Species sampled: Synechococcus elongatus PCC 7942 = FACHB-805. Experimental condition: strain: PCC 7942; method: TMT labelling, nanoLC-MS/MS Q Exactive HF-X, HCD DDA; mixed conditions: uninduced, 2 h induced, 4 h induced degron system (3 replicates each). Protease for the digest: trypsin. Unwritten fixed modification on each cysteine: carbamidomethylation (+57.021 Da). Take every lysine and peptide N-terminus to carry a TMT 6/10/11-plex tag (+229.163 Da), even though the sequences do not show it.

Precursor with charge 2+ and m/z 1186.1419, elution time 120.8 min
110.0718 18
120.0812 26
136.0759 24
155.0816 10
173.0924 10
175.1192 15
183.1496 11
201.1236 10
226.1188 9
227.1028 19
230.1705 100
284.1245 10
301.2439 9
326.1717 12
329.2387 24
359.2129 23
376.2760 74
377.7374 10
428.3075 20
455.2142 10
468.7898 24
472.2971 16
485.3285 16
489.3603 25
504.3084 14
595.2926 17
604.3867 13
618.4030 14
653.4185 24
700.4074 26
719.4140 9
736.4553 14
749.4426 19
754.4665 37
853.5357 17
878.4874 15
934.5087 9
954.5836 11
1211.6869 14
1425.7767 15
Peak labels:
376.2760: y1 +K
604.3867: y3 +EV
719.4140: y4 +D
359.2129: b1 +E
472.2971: b2 +L
700.4074: b4 +LD
934.5087: b6 +FS
120.0812: immonium F
136.0759: immonium Y
230.1705: intact tag
Best candidate: ELLDFSVYLDIDDEVK (90%)
Monoisotopic mass: 2370.2612 Da
Precursor error: +3.4 ppm
Explained intensity: 40%
Backbone bonds with an ion: 7 of 15